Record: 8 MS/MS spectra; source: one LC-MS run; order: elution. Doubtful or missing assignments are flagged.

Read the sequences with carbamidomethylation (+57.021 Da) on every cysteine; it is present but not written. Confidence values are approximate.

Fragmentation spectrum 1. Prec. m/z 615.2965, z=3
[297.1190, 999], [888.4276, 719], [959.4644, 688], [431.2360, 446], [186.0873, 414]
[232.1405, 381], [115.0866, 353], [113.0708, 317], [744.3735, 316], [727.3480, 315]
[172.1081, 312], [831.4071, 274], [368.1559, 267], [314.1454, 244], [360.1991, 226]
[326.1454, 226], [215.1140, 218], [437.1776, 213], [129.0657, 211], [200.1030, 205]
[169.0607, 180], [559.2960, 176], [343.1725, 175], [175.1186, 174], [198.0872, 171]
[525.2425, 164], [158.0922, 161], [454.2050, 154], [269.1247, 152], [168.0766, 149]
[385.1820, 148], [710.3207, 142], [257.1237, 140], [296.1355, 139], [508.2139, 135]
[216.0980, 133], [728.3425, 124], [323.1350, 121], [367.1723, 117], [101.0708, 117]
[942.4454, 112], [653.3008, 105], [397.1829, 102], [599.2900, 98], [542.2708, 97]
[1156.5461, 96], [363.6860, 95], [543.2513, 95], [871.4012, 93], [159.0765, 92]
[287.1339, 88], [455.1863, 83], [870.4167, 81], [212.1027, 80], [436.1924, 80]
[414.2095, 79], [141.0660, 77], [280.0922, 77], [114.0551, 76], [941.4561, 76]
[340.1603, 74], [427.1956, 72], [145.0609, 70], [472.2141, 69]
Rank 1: QGQASAQ(+0.98)GRAGSQGQAQGR - moderate or QGQASAQGRAGSQGQAQGR with an M+1 precursor - very low
Peak labels (best match): 101.0708 (a_1); 129.0657 (AG internal); 141.0660 (AS-H2O internal); 145.0609 (GS internal); 158.0922 (a_2); 159.0765 (AS internal); 168.0766 (b_2-H2O); 169.0607 (b_2-NH3); 172.1081 (QA-CO internal); 175.1186 (y_1); 186.0873 (b_2); 198.0872 (SQ-H2O internal); 200.1030 (QA internal); 215.1140 (y_2-NH3); 216.0980 (SQ internal); 232.1405 (y_2); 257.1237 (GQA internal); 269.1247 (QAS-H2O internal); 287.1339 (QAS internal); 296.1355 (b_3-H2O); 297.1190 (b_3-NH3); 314.1454 (b_3); 343.1725 (y_3-NH3); 360.1991 (y_3); 367.1723 (b_4-H2O); 368.1559 (b_4-NH3); 385.1820 (b_4); 414.2095 (y_4-NH3); 431.2360 (y_4); 454.2050 (b_5-H2O); 455.1863 (b_5-NH3); 472.2141 (b_5); 525.2425 (b_6-H2O); 542.2708 (y_5-NH3); 543.2513 (b_6); 559.2960 (y_5); 599.2900 (y_6-NH3); 727.3480 (y_7-NH3); 744.3735 (y_7); 831.4071 (y_8); 870.4167 (y_9-H2O); 871.4012 (y_9-NH3); 888.4276 (y_9); 941.4561 (y_10-H2O); 942.4454 (y_10-NH3); 959.4644 (y_10)

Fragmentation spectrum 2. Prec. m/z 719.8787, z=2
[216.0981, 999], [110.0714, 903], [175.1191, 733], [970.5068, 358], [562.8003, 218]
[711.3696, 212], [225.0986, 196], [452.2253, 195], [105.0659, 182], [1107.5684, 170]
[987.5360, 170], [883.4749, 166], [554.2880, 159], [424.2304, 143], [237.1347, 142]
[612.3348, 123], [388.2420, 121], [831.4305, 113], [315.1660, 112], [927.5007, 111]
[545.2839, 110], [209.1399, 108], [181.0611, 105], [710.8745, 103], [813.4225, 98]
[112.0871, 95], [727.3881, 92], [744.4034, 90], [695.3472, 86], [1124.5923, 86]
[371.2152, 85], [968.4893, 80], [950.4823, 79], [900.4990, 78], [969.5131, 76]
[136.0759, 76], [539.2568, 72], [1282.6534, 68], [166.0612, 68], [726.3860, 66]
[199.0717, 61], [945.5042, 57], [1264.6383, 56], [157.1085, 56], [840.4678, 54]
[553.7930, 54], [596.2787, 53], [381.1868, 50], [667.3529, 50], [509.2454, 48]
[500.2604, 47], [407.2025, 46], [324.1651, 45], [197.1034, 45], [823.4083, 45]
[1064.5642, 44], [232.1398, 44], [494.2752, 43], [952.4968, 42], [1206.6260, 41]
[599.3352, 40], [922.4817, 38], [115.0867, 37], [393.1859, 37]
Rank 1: SQVHSGVQVEGRR - very high
Cleavages seen: 10 of 12
Peak labels: 110.0714 (immonium H); 112.0871 (immonium R-NH3); 157.1085 (y_1-H2O); 175.1191 (y_1); 197.1034 (HS-CO internal); 199.0717 (b_2-NH3); 209.1399 (VH-CO internal); 216.0981 (b_2); 225.0986 (HS internal); 237.1347 (VH internal); 315.1660 (b_3); 324.1651 (VHS internal); 371.2152 (y_3-NH3); 381.1868 (VHSG internal); 388.2420 (y_3); 424.2304 (a_4); 452.2253 (b_4); 494.2752 (y_9^2+); 500.2604 (y_4-NH3); 539.2568 (b_5); 553.7930 (y_10-H2O^2+); 554.2880 (y_10-NH3^2+); 562.8003 (y_10^2+); 596.2787 (b_6); 612.3348 (y_11^2+); 667.3529 (y_12-H2O^2+); 695.3472 (b_7); 710.8745 (precursor-H2O^2+); 711.3696 (precursor-NH3^2+); 727.3881 (y_6-NH3); 823.4083 (b_8); 883.4749 (y_8-NH3); 900.4990 (y_8); 922.4817 (b_9); 970.5068 (y_9-NH3); 987.5360 (y_9); 1107.5684 (y_10-NH3); 1124.5923 (y_10); 1206.6260 (y_11-NH3); 1264.6383 (b_12)

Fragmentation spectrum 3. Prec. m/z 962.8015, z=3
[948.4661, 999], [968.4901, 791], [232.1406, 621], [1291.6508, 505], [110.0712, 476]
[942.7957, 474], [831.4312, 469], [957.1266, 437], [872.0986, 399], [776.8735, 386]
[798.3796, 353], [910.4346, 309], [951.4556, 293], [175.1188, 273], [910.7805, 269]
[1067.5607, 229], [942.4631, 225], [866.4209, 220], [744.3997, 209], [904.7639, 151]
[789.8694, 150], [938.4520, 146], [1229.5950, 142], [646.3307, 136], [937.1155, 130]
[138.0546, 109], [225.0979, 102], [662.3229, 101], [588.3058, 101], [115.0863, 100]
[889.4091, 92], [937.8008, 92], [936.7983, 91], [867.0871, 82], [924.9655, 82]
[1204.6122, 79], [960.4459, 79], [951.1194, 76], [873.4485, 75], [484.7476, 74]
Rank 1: RDRPRQ(+0.98)PSPSQSSDSHVHSGVQVEGR - low or RDRPRQPSPSQ(+0.98)SSDSHVHSGVQVEGR - low
Peak labels (best match): 110.0712 (immonium H); 175.1188 (y_1); 225.0979 (SH internal); 232.1406 (y_2); 484.7476 (y_9^2+); 588.3058 (y_5); 646.3307 (y_12^2+); 744.3997 (y_7); 789.8694 (b_14-NH3^2+); 798.3796 (b_14^2+); 831.4312 (y_8); 889.4091 (y_17-H2O^2+); 951.4556 (y_9-NH3); 957.1266 (precursor-NH3^3+); 968.4901 (y_9); 1067.5607 (y_10); 1204.6122 (y_11); 1291.6508 (y_12)

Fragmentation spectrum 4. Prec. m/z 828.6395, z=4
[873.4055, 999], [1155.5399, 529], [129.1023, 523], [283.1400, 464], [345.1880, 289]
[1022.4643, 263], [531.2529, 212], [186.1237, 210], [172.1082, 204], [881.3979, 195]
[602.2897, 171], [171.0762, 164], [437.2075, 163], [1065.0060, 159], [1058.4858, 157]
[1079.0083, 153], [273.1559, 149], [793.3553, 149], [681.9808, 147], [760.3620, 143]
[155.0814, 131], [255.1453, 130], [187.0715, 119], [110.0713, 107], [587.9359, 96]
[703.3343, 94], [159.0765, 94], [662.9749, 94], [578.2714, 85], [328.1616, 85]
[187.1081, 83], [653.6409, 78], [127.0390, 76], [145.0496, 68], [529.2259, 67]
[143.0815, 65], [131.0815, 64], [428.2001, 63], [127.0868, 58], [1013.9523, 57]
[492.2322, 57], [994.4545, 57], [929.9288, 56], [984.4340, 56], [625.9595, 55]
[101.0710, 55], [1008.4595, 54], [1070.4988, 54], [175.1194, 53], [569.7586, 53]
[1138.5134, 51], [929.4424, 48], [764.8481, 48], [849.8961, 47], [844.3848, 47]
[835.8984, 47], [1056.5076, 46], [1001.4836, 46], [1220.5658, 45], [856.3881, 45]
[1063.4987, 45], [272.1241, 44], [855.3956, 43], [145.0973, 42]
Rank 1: GESGKP(+15.99)GASGHNGERGPP(+15.99)GPQGLPGQP(+15.99)GTAGEP(+15.99)GR - very low
Peak labels: 101.0710 (immonium Q); 110.0713 (immonium H); 127.0868 (GP-CO internal); 143.0815 (P(+15.99)G-CO internal); 155.0814 (GP internal); 159.0765 (a_2); 171.0762 (P(+15.99)G internal); 175.1194 (y_1); 186.1237 (GK internal); 187.0715 (b_2); 255.1453 (SGK-H2O internal); 272.1241 (P(+15.99)GT internal); 273.1559 (SGK internal); 283.1400 (GPQ internal); 328.1616 (y_3-NH3); 345.1880 (y_3); 428.2001 (y_9-H2O^2+); 437.2075 (y_9^2+); 492.2322 (y_10-H2O^2+); 529.2259 (P(+15.99)GTAGE internal); 531.2529 (y_5); 569.7586 (y_12-NH3^2+); 578.2714 (y_12^2+); 587.9359 (b_19^3+); 602.2897 (y_6); 662.9749 (b_21^3+); 681.9808 (b_22^3+); 703.3343 (y_7); 760.3620 (y_8); 844.3848 (b_10); 855.3956 (y_9-H2O); 856.3881 (y_9-NH3); 873.4055 (y_9); 881.3979 (b_19^2+); 929.4424 (y_20-NH3^2+); 929.9288 (b_20^2+); 984.4340 (y_10-NH3); 1013.9523 (b_22-NH3^2+); 1022.4643 (b_22^2+); 1058.4858 (y_11); 1070.4988 (b_23-NH3^2+); 1079.0083 (b_23^2+); 1138.5134 (y_12-NH3); 1155.5399 (y_12)

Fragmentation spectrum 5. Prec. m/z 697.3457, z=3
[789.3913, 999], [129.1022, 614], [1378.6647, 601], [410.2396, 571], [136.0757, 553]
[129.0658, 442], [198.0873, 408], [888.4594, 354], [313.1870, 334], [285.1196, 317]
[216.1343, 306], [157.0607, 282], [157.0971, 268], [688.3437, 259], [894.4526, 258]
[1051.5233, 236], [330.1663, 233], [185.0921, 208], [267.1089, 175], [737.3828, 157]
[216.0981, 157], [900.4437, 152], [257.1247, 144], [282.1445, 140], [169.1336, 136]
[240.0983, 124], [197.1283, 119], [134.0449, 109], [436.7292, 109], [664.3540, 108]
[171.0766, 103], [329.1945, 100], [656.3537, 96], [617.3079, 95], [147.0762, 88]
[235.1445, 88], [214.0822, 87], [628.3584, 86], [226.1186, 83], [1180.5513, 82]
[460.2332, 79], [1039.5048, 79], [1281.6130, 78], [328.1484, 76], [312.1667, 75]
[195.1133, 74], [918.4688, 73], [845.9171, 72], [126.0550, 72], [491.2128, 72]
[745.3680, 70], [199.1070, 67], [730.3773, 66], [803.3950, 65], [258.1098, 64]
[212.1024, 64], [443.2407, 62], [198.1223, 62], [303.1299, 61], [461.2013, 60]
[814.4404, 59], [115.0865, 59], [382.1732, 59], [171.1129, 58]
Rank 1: AGSSPPSKPTEYVTARMPVD - very high
Cleavages seen: 13 of 19
Peak labels: 129.0658 (b_2); 134.0449 (y_1); 136.0757 (immonium Y); 157.0971 (SP-CO internal); 169.1336 (PV-CO internal); 171.1129 (PT-CO internal); 185.0921 (SP internal); 195.1133 (PP internal); 197.1283 (PV internal); 198.0873 (b_3-H2O); 198.1223 (SK-H2O internal); 199.1070 (PT internal); 216.0981 (b_3); 216.1343 (SK internal); 282.1445 (SPP internal); 285.1196 (b_4-H2O); 303.1299 (b_4); 313.1870 (PSK internal); 328.1484 (PTE internal); 329.1945 (TAR internal); 330.1663 (y_3); 382.1732 (b_5-H2O); 410.2396 (PPSK internal); 460.2332 (TARM internal); 461.2013 (y_4); 491.2128 (PTEY internal); 617.3079 (y_5); 688.3437 (y_6); 745.3680 (y_13-NH3^2+); 789.3913 (y_7); 888.4594 (y_8); 894.4526 (y_16^2+); 1039.5048 (b_11); 1051.5233 (y_9); 1281.6130 (y_11); 1378.6647 (y_12)

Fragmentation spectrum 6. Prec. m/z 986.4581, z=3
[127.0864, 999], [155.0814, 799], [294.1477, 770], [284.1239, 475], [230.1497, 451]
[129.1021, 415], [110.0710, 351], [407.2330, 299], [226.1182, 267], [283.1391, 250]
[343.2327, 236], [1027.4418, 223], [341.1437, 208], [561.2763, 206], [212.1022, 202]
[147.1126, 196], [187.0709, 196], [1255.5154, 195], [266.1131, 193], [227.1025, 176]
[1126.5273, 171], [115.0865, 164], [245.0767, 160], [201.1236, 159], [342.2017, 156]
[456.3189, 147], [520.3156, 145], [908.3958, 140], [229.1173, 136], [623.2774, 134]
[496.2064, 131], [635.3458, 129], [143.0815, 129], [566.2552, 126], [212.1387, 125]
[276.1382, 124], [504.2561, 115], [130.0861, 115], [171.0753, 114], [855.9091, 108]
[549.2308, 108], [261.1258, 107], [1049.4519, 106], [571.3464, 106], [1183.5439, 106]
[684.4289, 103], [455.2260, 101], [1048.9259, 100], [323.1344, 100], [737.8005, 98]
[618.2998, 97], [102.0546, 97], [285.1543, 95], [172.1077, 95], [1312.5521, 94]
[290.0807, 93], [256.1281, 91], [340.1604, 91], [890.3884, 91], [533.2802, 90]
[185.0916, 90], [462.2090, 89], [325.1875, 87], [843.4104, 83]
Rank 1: GPEGPQGPP(+15.99)GHVGPP(+15.99)GP(+15.99)DECEILDIIM(+15.99)K - very low or GPEGPQGPP(+15.99)GHVGP(+15.99)P(+15.99)GPDECEILDIIM(+15.99)K - very low
Peak labels (best match): 102.0546 (immonium E); 110.0710 (immonium H); 127.0864 (a_2); 129.1021 (y_1-H2O); 130.0861 (y_1-NH3); 143.0815 (P(+15.99)G-CO internal); 147.1126 (y_1); 155.0814 (b_2); 171.0753 (P(+15.99)G internal); 187.0709 (EG internal); 201.1236 (LD-CO internal); 226.1182 (PQ internal); 227.1025 (PE internal); 229.1173 (LD internal); 230.1497 (y_2-CH4SO); 245.0767 (DE internal); 256.1281 (a_3); 261.1258 (IM(+15.99) internal); 266.1131 (b_3-H2O); 276.1382 (y_2-H2O); 283.1391 (GPQ internal); 284.1239 (b_3); 290.0807 (EC internal); 294.1477 (y_2); 323.1344 (b_4-H2O); 340.1604 (GPQG internal); 341.1437 (b_4); 342.2017 (ILD internal); 343.2327 (y_3-CH4SO); 407.2330 (y_3); 456.3189 (y_4-CH4SO); 496.2064 (PP(+15.99)GP(+15.99)D internal); 504.2561 (PP(+15.99)GHV internal); 520.3156 (y_4); 549.2308 (b_6-NH3); 561.2763 (PP(+15.99)GHVG internal); 566.2552 (b_6); 571.3464 (y_5-CH4SO); 623.2774 (b_7); 635.3458 (y_5); 684.4289 (y_6-CH4SO); 1048.9259 (b_21^2+); 1126.5273 (b_12); 1183.5439 (b_13)

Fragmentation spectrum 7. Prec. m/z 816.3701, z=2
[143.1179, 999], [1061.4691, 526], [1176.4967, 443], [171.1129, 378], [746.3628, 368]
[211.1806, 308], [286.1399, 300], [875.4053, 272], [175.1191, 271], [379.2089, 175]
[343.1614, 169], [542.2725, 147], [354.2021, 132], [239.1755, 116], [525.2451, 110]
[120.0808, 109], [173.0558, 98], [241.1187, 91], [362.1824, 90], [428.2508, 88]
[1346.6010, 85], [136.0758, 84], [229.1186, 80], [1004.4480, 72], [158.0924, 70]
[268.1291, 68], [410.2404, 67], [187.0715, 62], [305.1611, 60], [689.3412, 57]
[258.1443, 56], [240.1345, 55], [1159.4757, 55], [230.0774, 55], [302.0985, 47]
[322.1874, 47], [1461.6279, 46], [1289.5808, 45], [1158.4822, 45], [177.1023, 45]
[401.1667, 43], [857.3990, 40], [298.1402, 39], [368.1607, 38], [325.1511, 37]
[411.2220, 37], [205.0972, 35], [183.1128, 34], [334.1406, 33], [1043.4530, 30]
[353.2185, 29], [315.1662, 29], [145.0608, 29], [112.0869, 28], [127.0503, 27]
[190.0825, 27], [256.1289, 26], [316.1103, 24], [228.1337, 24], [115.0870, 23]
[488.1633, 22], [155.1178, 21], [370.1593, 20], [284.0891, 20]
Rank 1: GLDGLDGEEGFYGFR - very high
Cleavages seen: 13 of 14
Peak labels: 112.0869 (immonium R-NH3); 120.0808 (immonium F); 136.0758 (immonium Y); 143.1179 (a_2); 145.0608 (DG-CO internal); 158.0924 (y_1-NH3); 171.1129 (b_2); 173.0558 (DG internal); 175.1191 (y_1); 177.1023 (GF-CO internal); 187.0715 (GE internal); 205.0972 (GF internal); 229.1186 (LD internal); 258.1443 (a_3); 268.1291 (b_3-H2O); 284.0891 (DGE-H2O internal); 286.1399 (b_3); 302.0985 (DGE internal); 305.1611 (y_2-NH3); 315.1662 (a_4); 322.1874 (y_2); 325.1511 (b_4-H2O); 334.1406 (EGF internal); 343.1614 (b_4); 362.1824 (y_3-NH3); 368.1607 (GFY internal); 379.2089 (y_3); 401.1667 (DGLD internal); 525.2451 (y_4-NH3); 542.2725 (y_4); 689.3412 (y_5); 746.3628 (y_6); 857.3990 (y_7-H2O); 875.4053 (y_7); 1004.4480 (y_8); 1043.4530 (y_9-H2O); 1061.4691 (y_9); 1158.4822 (y_10-H2O); 1159.4757 (y_10-NH3); 1176.4967 (y_10); 1289.5808 (y_11); 1346.6010 (y_12); 1461.6279 (y_13)

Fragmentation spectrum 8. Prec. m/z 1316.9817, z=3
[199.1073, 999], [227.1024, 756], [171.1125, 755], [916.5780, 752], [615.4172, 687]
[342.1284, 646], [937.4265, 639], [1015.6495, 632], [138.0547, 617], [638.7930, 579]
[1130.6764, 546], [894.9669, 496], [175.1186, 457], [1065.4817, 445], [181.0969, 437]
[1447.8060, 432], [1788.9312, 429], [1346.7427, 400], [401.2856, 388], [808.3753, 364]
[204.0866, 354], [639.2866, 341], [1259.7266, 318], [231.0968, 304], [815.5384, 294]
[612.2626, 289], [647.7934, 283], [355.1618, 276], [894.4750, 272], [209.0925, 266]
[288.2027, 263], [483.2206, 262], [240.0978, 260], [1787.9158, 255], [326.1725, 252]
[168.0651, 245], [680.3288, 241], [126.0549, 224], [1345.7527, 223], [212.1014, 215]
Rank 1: VPEPEQQEQQTEVLEPTPTPEDTSQ(+0.98)DVTTVTLLLR - very high
Cleavages seen: 17 of 34
Peak labels: 171.1125 (PT-CO internal); 175.1186 (y_1); 181.0969 (PT-H2O internal); 199.1073 (PT internal); 209.0925 (PE-H2O internal); 227.1024 (PE internal); 231.0968 (TE internal); 288.2027 (y_2); 326.1725 (b_3); 342.1284 (PED internal); 355.1618 (PEQ internal); 401.2856 (y_3); 483.2206 (PEQQ internal); 612.2626 (PEQQE internal); 615.4172 (y_5); 680.3288 (b_6); 808.3753 (b_7); 815.5384 (y_7); 894.9669 (y_16^2+); 916.5780 (y_8); 937.4265 (b_8); 1015.6495 (y_9); 1065.4817 (b_9); 1130.6764 (y_10); 1259.7266 (y_11); 1346.7427 (y_12); 1447.8060 (y_13); 1788.9312 (y_16)

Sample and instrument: Organism of origin: Mus musculus. Tissue proteins digested, glycopeptides enriched and desialylated (sialidase), optionally fractionated on ODS; analysed on monolithic column nanoLC with LTQ Orbitrap Velos, data-dependent HCD. The sample: material: stomach. The peptides come from proteins digested with trypsin. Measured on LTQ Orbitrap Velos.